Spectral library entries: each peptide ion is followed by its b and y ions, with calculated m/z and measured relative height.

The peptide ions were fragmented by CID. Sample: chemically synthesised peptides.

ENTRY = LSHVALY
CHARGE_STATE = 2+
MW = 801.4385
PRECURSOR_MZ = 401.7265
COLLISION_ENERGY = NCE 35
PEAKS
mz:621.37 int:999 (b6)
mz:182.08 int:629 (y1)
mz:508.29 int:180 (b5)
mz:295.17 int:120 (y2)
mz:437.25 int:50 (b4)
mz:311.19 int:30 (b6^2)
mz:338.18 int:20 (b3)
mz:366.20 int:20 (y3)
mz:689.36 int:10 (y6)

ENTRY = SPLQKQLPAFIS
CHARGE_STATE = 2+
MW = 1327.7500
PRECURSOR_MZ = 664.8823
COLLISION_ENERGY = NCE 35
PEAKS
mz:612.36 int:999 (b11^2)
mz:795.47 int:599 (b7)
mz:555.82 int:430 (b10^2)
mz:534.29 int:410 (y5)
mz:1110.63 int:180 (b10)
mz:647.38 int:120 (y6)
mz:963.56 int:100 (b9)
mz:903.53 int:80 (y8)
mz:426.23 int:70 (b4)
mz:554.33 int:60 (b5)
mz:516.30 int:50 (y9^2)
mz:621.37 int:50 (y11^2)
mz:682.39 int:50 (b6)
mz:572.84 int:40 (y10^2)
mz:219.13 int:30 (y2)
mz:1031.59 int:30 (y9)
mz:298.18 int:20 (b3)
mz:366.20 int:20 (y3)
mz:482.28 int:20 (b9^2)
mz:775.43 int:20 (y7)
mz:892.53 int:20 (b8)
mz:1144.67 int:20 (y10)
mz:446.77 int:10 (b8^2)

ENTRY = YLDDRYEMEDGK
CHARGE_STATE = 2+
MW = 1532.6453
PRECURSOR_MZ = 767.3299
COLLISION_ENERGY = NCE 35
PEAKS
mz:1330.53 int:999 (b10)
mz:571.74 int:819 (y9^2)
mz:1215.50 int:410 (b9)
mz:955.42 int:400 (b7)
mz:579.24 int:240 (y5)
mz:1027.45 int:240 (y8)
mz:1086.46 int:220 (b8)
mz:629.26 int:180 (y10^2)
mz:319.16 int:160 (y3)
mz:1387.55 int:160 (b11)
mz:514.23 int:150 (y8^2)
mz:1257.51 int:100 (y10)
mz:663.31 int:80 (b5)
mz:685.80 int:80 (y11^2)
mz:871.35 int:80 (y7)
mz:1142.48 int:80 (y9)
mz:507.21 int:70 (b4)
mz:448.20 int:60 (y4)
mz:708.29 int:60 (y6)
mz:826.37 int:50 (b6)
mz:277.15 int:40 (b2)
mz:392.18 int:40 (b3)
mz:694.28 int:20 (b11^2)
mz:543.73 int:10 (b8^2)
mz:608.25 int:10 (b9^2)

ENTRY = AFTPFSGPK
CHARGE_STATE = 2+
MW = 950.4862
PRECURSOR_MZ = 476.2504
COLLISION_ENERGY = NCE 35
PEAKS
mz:632.34 int:999 (y6)
mz:733.39 int:959 (y7)
mz:320.16 int:500 (b3)
mz:367.20 int:360 (y7^2)
mz:219.11 int:320 (b2)
mz:316.67 int:30 (y6^2)
mz:535.29 int:20 (y5)
mz:388.22 int:10 (y4)
mz:440.73 int:10 (y8^2)

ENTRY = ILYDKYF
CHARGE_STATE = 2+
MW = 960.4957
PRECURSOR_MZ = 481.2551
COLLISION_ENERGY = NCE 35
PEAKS
mz:735.33 int:999 (y5)
mz:227.18 int:310 (b2)
mz:572.27 int:70 (y4)
mz:848.42 int:50 (y6)
mz:796.42 int:40 (b6)
mz:424.71 int:30 (y6^2)
mz:166.09 int:20 (y1)
mz:368.17 int:20 (y5^2)
mz:390.24 int:20 (b3)
mz:457.24 int:10 (y3)

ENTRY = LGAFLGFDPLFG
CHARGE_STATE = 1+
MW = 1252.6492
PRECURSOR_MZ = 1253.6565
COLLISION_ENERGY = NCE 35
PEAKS
mz:1178.62 int:999 (b11)
mz:821.42 int:400 (b8)
mz:1031.56 int:330 (b10)
mz:865.45 int:90 (y8)
mz:1012.51 int:60 (y9)
mz:433.24 int:50 (y4)
mz:706.39 int:40 (b7)
mz:752.36 int:40 (y7)
mz:918.47 int:40 (b9)
mz:548.27 int:30 (y5)
mz:1140.57 int:30 (y11)
mz:502.30 int:20 (b5)
mz:559.32 int:20 (b6)
mz:1083.55 int:20 (y10)